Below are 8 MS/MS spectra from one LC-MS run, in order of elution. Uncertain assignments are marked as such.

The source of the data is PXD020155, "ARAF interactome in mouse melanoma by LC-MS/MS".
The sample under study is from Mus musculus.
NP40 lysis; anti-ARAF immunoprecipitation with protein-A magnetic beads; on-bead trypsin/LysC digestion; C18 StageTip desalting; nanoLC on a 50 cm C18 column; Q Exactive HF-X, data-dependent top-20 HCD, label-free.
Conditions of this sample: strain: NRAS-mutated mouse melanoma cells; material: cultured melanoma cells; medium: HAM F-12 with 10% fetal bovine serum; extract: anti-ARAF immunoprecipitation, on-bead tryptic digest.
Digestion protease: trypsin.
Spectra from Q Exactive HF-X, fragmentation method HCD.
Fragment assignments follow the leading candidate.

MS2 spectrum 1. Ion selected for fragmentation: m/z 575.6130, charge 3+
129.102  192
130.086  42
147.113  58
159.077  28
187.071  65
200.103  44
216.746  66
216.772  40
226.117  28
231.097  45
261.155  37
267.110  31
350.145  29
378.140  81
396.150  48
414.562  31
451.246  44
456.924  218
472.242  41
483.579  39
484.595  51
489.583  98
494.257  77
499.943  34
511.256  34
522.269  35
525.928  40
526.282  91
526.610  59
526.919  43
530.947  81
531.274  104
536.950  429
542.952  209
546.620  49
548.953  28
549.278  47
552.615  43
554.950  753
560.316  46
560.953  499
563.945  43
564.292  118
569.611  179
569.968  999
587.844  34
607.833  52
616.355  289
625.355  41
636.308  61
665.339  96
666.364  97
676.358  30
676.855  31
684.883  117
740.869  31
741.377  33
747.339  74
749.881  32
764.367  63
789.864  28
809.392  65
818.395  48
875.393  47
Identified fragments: 147.113 is y1 +K, 666.364 is y5, 665.339 is y11²⁺, 489.583 is y12³⁺ +H, 396.150 is b3 +EEH, 789.864 is b13²⁺, 129.102 is y1-H2O, 130.086 is y1-NH3, 587.844 is y10-H3PO4²⁺, 616.355 is y11-H3PO4²⁺, 684.883 is y12-H3PO4²⁺, 378.140 is b3-H2O, 740.869 is b13-H3PO4²⁺, 231.097 is a2, 542.952 is p-H3PO4³⁺, 569.611 is p-H2O³⁺, 741.377 is b13-H3PO4²⁺ 13C
Top candidate: EEHGGLIRS[+79.9663]PRHEK
Confidence: 75%
Could also be: something unlisted 25%

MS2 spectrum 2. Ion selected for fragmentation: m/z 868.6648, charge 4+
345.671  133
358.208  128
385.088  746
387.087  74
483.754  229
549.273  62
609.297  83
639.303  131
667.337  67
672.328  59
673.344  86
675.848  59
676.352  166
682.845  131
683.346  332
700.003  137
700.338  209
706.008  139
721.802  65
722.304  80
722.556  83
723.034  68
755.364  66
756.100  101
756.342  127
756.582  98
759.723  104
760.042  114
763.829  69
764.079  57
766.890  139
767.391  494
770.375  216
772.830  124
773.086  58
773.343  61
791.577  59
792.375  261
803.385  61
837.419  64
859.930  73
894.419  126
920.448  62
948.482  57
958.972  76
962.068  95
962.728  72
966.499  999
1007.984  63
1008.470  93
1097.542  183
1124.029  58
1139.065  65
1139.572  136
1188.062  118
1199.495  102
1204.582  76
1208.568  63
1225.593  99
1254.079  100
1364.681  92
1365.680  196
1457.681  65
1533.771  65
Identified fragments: 358.208 is y3 +PNK, 683.346 is y6 +TSH, 770.375 is y7 +S, 966.499 is y9 +PV, 483.754 is y9²⁺, 1097.542 is y10 +M, 549.273 is y10²⁺, 1225.593 is y11 +Q, 1457.681 is y13 +TM, 894.419 is b18²⁺, 639.303 is b19³⁺ +Q, 1007.984 is b20²⁺ +V, 672.328 is b20³⁺, 706.008 is b21³⁺ +T, 1124.029 is b22²⁺ +M, 1188.062 is b23²⁺ +Q, 792.375 is b23³⁺, 948.482 is y9-H2O, 1208.568 is y11-NH3, 1139.065 is b23-H3PO4²⁺, 1204.582 is b24-H3PO4²⁺, 609.297 is int PVSTSH, 1139.572 is b23-H3PO4²⁺ 13C
Top candidate: VSLAS[+79.9663]PNRGPPGAHGTAHQVTMQMPVSTSHPNK
Confidence: 70%
Could also be: VS[+79.9663]LASPNRGPPGAHGTAHQVTMQMPVSTSHPNK 15%; something unlisted 15%
The doubt is over which residue is modified.
Protein's organism: Mus musculus

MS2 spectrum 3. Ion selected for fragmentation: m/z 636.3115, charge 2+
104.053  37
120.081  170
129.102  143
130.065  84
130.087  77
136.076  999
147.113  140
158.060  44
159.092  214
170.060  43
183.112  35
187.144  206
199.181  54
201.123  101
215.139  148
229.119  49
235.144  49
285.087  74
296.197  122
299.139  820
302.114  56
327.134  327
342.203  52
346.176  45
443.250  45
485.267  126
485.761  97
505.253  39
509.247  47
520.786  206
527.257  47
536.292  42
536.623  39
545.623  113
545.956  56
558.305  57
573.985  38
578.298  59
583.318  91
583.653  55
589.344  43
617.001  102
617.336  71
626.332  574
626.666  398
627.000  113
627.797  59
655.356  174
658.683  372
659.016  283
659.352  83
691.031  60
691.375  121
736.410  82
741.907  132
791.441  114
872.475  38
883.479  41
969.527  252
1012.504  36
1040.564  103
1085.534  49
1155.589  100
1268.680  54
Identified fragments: 147.113 is y1 +K, 589.344 is y5, 736.410 is y6 +F, 883.479 is y7 +F, 485.761 is y8²⁺ +S, 1085.534 is y9 +D, 302.114 is b2 +WD, 129.102 is y1-H2O, 130.087 is y1-NH3, 627.797 is p-NH3²⁺, 120.081 is immonium F, 159.092 is immonium W
Top candidate: WDSFFQRASK
Confidence: 90%
Could also be: none close
PTMs: none
Elemental formula: C59H82N16O16
Protein's organism: Mus musculus
Order taken from the database: Q6-S9

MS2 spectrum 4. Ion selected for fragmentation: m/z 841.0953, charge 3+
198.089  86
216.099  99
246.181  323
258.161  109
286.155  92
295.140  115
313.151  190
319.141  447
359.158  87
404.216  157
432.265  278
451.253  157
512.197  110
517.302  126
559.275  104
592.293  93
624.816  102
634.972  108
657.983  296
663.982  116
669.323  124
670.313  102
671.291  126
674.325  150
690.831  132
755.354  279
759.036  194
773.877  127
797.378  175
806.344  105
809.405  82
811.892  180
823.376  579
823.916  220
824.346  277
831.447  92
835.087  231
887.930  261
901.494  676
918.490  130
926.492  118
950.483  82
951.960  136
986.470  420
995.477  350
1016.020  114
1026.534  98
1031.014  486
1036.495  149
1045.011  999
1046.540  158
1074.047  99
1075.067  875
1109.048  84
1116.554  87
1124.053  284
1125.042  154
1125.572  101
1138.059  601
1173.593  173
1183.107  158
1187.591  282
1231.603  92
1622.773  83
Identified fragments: 246.181 is y2 +VK, 432.265 is y3 +W, 286.155 is b2 +RE, 918.490 is b7, 674.325 is b10²⁺ +HYE, 773.877 is b12²⁺ +QA, 887.930 is b14²⁺ +VE, 951.960 is b15²⁺ +Q, 995.477 is b16²⁺ +S, 1045.011 is b17²⁺ +V, 1138.059 is b18²⁺ +W, 1187.591 is b19²⁺ +V, 1109.048 is y18-H2O²⁺, 1173.593 is y19-H2O²⁺, 986.470 is b16-H2O²⁺, 1036.495 is b17-NH3²⁺, 258.161 is a2, 835.087 is p-NH3³⁺
Top candidate: RELESFRHYEQAVEQSVWVK isolated at M+1
Confidence: 99%
Could also be: none close
PTMs: none
Elemental formula: C113H170N32O34
Protein's organism: Mus musculus
Order taken from the database: R1-E2, L3-R7, H8-E10, Q11-A12, V13-E14

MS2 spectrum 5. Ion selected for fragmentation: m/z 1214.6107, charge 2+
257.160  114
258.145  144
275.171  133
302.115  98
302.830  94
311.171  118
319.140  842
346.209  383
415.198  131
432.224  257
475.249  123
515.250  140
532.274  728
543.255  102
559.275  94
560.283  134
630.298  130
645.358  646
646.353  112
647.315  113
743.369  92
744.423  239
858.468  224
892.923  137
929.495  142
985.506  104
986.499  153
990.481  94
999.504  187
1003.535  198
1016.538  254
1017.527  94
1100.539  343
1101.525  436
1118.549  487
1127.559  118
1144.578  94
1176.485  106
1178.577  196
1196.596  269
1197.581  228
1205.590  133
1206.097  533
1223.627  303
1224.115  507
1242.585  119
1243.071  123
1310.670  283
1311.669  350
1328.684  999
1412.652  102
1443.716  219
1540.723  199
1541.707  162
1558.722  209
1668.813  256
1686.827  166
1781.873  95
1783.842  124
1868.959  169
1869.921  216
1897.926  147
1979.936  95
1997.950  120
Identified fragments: no ion series assigned
Top candidate: not identified

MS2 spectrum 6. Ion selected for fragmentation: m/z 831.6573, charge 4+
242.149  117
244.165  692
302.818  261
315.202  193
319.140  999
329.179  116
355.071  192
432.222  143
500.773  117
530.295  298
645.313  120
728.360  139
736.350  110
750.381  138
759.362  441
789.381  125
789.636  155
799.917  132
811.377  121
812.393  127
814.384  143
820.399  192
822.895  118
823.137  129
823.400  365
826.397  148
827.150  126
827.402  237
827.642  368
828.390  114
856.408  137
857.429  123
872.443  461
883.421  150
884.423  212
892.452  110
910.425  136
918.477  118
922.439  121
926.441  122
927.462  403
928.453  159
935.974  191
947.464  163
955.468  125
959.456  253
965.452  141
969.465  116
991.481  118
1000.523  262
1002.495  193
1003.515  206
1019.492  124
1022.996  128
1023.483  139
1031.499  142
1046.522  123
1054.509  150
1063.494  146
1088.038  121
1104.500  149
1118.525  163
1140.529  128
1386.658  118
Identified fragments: 244.165 is y2 +PK, 315.202 is y3 +A, 530.295 is y5 +SQ, 645.313 is y6 +D, 759.362 is y7 +N, 872.443 is y8 +L, 500.773 is y9²⁺ +K, 947.464 is y18²⁺, 1002.495 is y28³⁺, 319.140 is b3 +NGF, 432.222 is b4 +I, 1003.515 is b9, 827.150 is p-H2O⁴⁺, 827.402 is p-NH3⁴⁺, 329.179 is int IQS
Top candidate: NGFIQSLKDDPSQSANVLGEAQKLNDSQAPK plus an aluminium ion in place of three protons (+23.958 Da), site not determined
Confidence: 40%
Could also be: something unlisted 60%

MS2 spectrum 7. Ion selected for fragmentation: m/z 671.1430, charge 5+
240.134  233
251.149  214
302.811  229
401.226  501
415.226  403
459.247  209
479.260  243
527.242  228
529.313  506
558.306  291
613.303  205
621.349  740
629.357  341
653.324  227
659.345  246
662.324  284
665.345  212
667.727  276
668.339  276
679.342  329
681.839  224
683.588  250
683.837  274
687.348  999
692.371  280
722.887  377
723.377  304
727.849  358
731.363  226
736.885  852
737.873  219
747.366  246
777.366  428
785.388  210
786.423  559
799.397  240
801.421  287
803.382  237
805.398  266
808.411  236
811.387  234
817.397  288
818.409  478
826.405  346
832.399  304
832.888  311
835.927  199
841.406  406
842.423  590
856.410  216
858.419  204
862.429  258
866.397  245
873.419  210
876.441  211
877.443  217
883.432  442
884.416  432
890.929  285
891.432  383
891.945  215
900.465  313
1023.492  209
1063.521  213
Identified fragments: no ion series assigned
Top candidate: no reliable match

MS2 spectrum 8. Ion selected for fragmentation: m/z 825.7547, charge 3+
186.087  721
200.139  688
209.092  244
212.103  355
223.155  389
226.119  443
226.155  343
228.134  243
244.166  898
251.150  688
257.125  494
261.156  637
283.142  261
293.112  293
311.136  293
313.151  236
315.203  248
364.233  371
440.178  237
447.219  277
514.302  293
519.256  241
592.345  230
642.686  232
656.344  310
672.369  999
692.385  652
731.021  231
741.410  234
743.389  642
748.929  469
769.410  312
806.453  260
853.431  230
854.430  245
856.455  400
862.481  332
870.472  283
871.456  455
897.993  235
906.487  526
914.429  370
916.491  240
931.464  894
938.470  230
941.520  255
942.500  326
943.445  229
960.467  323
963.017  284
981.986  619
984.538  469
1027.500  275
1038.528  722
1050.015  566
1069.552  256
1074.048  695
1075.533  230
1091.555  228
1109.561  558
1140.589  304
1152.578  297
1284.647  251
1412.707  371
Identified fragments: 931.464 is y15²⁺, 981.986 is y16²⁺ +T, 1038.528 is y17²⁺ +L, 1074.048 is y18²⁺ +A, 1109.561 is y19²⁺ +A, 186.087 is b2 +AN, 257.125 is b3 +A, 311.136 is b4-NH3
Top candidate: ANAAALTPEQRDWTFDLLTGQR isolated at M+1
Confidence: 90%
Could also be: none close
PTMs: none
Elemental formula: C108H168N32O35
Order taken from the database: A1-N2, P8-R22